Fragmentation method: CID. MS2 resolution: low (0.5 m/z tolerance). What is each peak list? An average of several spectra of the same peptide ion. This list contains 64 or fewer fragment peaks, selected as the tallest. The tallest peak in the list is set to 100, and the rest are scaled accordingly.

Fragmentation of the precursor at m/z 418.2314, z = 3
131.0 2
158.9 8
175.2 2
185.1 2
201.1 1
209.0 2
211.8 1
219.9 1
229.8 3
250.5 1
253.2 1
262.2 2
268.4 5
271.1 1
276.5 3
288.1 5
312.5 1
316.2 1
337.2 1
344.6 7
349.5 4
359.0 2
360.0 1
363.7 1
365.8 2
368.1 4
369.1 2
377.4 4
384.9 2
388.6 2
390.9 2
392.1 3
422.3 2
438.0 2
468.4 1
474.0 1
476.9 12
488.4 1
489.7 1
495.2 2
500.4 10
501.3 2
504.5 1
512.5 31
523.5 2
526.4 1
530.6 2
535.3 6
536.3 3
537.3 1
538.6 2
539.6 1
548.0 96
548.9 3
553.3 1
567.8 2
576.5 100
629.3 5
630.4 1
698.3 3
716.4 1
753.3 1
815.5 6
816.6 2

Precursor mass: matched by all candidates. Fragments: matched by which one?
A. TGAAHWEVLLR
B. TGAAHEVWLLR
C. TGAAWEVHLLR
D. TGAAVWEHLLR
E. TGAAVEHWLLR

Option A.

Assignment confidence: 0.99
Fragment matches: y1 175.2, y2 288.1, b5 438.0, y7^2 476.9, y4 500.4, y4 13C 501.3, y8^2 512.5, y9^2 548.0, y10^2 576.5, y5 629.3, y5 13C 630.4, y6 815.5, y6 13C 816.6